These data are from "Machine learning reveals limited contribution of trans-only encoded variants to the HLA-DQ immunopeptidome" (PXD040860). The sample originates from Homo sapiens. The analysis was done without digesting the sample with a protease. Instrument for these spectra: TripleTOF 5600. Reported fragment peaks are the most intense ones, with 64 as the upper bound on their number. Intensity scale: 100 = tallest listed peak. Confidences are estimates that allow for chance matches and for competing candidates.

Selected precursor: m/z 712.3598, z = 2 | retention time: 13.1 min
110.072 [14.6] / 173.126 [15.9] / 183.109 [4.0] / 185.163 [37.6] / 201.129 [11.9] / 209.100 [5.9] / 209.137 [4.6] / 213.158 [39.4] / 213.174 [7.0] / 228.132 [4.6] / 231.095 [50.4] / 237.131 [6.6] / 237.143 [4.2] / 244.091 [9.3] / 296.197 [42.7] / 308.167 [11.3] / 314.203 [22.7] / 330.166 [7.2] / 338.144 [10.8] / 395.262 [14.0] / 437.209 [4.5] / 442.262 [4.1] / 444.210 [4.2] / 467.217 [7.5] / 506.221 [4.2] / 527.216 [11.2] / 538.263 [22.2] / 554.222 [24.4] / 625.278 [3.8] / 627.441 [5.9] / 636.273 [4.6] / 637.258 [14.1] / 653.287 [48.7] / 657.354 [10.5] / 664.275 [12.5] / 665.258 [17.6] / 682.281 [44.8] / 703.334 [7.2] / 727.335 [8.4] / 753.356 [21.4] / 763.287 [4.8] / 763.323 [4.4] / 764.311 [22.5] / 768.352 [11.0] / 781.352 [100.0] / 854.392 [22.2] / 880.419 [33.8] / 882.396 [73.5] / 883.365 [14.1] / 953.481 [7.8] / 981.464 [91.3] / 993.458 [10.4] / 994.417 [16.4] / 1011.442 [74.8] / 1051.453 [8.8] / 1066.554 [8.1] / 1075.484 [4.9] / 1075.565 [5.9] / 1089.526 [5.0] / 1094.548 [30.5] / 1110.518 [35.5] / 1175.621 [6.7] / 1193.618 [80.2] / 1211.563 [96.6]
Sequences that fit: {"LVTVQDTEAHVPD": "99%"}
Mods: none | Chemical formula: C61H98N16O23 | Precursor error: +4.2 ppm | Share of listed intensity explained: 52% | Bond coverage: 9 of 12 | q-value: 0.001 | Protein: Major vault protein (MVP, Q14764) | Residues: 250-262 | Taxon: Homo sapiens | Observed mass: 1422.705 Da | Order not shown by the fragments: L1-V2, T7-E8, P12-D13
Annotated peaks:
| m/z | ion |
|---|---|
| 1211.563 | y11 |
| 1193.618 | b11 |
| 1011.442 | y9 |
| 231.095 | y2 |
| 296.197 | b3-H2O |
| 213.158 | b2 |
| 185.163 | a2 |
| 1110.518 | y10 |
| 1094.548 | b10 |
| 314.203 | b3 |
| 538.263 | y5 |
| 994.417 | y9-NH3 |
| 110.072 | H immonium |
| 883.365 | y8 |
| 395.262 | b4-H2O |
| 308.167 | internal-AHV |
| 768.352 | y7 |
| 338.144 | internal-EAH |
| 993.458 | y9-H2O |
| 244.091 | internal-QD |
| 1066.554 | a10 |
| 467.217 | y4 |
| 330.166 | y3 |
| 703.334 | prec-H2O^2 |
| 1175.621 | b11-H2O |
| 237.131 | internal-HV |
| 209.100 | internal-AH |
| 209.137 | internal-HV-CO |
| 228.132 | internal-VQ |
| 437.209 | internal-EAHV |
| 506.221 | y9^2 |
| 444.210 | internal-TVQD |